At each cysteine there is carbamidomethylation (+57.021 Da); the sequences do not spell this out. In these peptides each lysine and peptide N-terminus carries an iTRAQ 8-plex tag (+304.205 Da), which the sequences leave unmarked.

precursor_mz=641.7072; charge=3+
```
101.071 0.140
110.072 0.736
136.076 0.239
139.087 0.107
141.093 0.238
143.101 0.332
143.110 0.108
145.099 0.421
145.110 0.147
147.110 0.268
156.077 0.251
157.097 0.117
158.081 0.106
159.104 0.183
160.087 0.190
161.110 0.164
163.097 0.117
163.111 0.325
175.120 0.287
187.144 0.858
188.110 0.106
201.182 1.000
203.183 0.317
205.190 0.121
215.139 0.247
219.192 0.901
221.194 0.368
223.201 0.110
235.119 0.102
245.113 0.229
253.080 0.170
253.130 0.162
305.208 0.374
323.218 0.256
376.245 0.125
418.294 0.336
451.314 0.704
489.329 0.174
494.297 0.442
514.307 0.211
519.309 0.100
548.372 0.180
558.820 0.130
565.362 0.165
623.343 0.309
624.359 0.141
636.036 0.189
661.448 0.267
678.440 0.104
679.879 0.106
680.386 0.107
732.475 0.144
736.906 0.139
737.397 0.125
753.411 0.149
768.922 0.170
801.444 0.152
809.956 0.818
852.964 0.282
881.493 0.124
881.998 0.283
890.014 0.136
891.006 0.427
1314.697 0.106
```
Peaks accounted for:
451.314  y1
565.362  y2
678.440  y3
753.411  y10++
418.294  b1
489.329  b2
494.297  b6++
558.820  b7++
623.343  b8++
679.879  b9++
736.906  b10++
636.036  prec-NH3+++
680.386  b9++ isotope
Plausible peptides: {"LAIRNDEELNK": 0.99}
Chemical formula: C69[13C]14H143N23[15N]2O26
Precursor error: -2.5 ppm
Share of listed intensity explained: 18%
Bonds covered: 7 of 10
Neutral mass: 1922.100 Da
Termini: one end was not made by the enzyme

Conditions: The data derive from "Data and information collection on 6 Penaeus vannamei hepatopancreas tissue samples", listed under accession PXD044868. Organism of origin: Penaeus vannamei. Experimental condition: material: hepatopancreas; treatment: white spot syndrome virus infection; time: 12 h post infection. Enzymatic digestion was performed using trypsin. Instrument used: Q Exactive HF.